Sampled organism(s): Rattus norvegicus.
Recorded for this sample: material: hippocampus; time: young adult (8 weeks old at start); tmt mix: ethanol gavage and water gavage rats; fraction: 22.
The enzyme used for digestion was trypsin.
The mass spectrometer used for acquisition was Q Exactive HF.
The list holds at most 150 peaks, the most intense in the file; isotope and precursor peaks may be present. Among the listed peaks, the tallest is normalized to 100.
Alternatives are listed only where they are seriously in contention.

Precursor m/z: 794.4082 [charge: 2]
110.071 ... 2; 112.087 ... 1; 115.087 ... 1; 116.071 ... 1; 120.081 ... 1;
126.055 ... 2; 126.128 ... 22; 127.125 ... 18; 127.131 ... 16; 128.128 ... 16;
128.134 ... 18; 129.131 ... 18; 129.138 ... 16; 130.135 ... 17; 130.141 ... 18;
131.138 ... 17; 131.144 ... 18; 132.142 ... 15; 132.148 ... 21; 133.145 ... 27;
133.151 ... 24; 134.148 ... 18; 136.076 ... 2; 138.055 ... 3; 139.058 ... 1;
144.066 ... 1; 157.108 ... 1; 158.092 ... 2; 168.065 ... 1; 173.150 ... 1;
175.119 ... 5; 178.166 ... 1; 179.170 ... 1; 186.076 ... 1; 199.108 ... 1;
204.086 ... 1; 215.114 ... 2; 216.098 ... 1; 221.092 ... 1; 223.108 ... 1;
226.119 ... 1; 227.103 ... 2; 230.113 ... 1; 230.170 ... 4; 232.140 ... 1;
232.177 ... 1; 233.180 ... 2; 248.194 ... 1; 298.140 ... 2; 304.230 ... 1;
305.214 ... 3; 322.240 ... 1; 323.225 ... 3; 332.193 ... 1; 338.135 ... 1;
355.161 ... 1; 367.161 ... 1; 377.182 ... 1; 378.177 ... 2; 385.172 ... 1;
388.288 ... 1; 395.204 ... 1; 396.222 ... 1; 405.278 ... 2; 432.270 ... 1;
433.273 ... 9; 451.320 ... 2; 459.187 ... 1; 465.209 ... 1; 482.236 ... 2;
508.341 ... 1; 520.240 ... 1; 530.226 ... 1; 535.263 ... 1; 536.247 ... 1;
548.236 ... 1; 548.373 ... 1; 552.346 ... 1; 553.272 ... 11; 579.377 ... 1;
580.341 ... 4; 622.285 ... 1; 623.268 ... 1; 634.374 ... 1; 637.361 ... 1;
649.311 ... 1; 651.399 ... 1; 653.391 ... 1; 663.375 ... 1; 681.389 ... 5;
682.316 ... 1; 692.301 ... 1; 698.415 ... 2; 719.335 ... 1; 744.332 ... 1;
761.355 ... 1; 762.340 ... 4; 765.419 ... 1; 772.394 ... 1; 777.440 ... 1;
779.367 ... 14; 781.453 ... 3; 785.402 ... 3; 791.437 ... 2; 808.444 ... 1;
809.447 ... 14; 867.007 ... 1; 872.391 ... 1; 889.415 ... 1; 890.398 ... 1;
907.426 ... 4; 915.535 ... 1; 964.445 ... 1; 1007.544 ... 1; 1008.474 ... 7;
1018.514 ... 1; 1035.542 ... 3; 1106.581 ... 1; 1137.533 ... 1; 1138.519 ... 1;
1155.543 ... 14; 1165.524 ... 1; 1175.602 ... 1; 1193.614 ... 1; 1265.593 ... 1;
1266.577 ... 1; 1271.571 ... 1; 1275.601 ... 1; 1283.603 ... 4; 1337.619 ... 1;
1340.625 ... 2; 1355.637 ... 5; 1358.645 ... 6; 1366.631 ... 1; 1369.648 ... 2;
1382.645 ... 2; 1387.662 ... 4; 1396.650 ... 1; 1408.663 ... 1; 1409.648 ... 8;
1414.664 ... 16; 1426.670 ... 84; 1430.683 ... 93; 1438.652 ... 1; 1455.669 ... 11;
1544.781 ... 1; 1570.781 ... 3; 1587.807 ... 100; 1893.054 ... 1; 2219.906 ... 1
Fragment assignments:
y1	175.12
y2	232.14
y3	395.20
y4	482.24
y5	553.27
y6	682.32
y7	779.37
y8	907.43
y9	1008.47
y10	1155.54
b1	433.27
b2	580.34
b3	681.39
b4	809.45
b6	1035.54
b7	1106.58
b8	1193.61
y1-H2O	157.11
y1-NH3	158.09
y2-NH3	215.11
y3-NH3	378.18
y4-NH3	465.21
y5-H2O	535.26
y5-NH3	536.25
y7-H2O	761.36
y7-NH3	762.34
y8-H2O	889.42
y8-NH3	890.40
y10-H2O	1137.53
y10-NH3	1138.52
b3-H2O	663.38
b4-H2O	791.44
b6-NH3	1018.51
b8-H2O	1175.60
a1	405.28
a2	552.35
a3	653.39
a4	781.45
a6	1007.54
precursor-H2O++	785.40
precursor	1587.81
internal PEA	298.14
internal QPE	355.16
internal FTQ	377.18
internal PEAS	385.17
internal PEASY	548.24
immonium R-NH3	112.09
immonium F	120.08
immonium Y	136.08
tag ion	305.21
tag reporter	126.13
tag reporter	127.13
tag reporter	127.13
tag reporter	128.13
tag reporter	128.13
tag reporter	129.13
tag reporter	129.14
tag reporter	130.14
tag reporter	130.14
tag reporter	131.14
tag reporter	131.14
tag reporter	132.14
tag reporter	132.15
tag reporter	133.15
tag reporter	133.15
tag reporter	134.15
Ranking:
1. [TMTpro]-QFTQPEASYGR (0.99)
Mods: a TMTpro tag on the N-terminus | Molecular formula: C64[13C]7H107N17[15N]2O22 | Theoretical neutral mass: 1586.8014 Da | Matched intensity: 65% | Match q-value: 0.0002 | Protein: Drebrin-like protein (Dbnl, Q9JHL4) | Location: 297-307 | Organism: Rattus norvegicus | Measured neutral mass: 1586.802 Da